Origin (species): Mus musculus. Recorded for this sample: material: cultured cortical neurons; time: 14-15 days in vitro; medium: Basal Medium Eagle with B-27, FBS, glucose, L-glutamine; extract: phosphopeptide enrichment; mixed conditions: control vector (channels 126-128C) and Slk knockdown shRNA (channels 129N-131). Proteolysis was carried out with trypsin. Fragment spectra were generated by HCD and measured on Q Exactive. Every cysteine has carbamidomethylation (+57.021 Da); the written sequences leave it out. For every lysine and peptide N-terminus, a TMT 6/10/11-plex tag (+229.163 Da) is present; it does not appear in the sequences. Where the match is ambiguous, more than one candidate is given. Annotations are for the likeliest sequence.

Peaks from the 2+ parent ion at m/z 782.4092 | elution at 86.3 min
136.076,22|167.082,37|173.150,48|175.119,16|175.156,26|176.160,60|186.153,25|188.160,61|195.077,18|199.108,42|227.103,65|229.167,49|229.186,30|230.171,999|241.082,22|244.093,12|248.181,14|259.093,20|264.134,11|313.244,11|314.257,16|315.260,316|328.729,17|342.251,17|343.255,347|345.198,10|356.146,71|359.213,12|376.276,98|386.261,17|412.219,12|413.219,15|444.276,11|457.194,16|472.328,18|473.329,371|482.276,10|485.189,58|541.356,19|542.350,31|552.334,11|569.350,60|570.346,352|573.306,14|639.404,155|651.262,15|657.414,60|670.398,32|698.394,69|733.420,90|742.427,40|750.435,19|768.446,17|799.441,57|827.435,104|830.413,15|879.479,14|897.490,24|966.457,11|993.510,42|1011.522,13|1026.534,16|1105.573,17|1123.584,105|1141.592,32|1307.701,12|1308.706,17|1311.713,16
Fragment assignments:
  376.276 y1
  473.329 y2
  343.255 b1
  569.350 b3
  698.394 b4
  827.435 b5
  542.350 y3-H3PO4
  639.404 y4-H3PO4
  768.446 y5-H3PO4
  897.490 y6-H3PO4
  1026.534 y7-H3PO4
  1123.584 y8-H3PO4
  993.510 b7-H3PO4
  315.260 a1
  541.356 a3
  670.398 a4
  799.441 a5
  733.420 precursor-H3PO4++
  199.108 internal PE-CO
  227.103 internal PE
  241.082 internal EE-H2O
  259.093 internal EE
  356.146 internal PEE
  485.189 internal PEEE
  230.171 tag ion
Proposed peptide: LPEEEPS(+79.97)PK (near certain)
Modifications: phosphorylation on S7; Formula: C61[13C]8H113N12[15N]2O24P; Precursor mass error: +2.5 ppm; Intensity explained: 72%; Cleavages seen: 6 of 8; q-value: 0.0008; Source protein: Formin-2 (Fmn2, Q9JL04); Residues: 608-616; Species: Mus musculus; Measured neutral mass: 1562.804 Da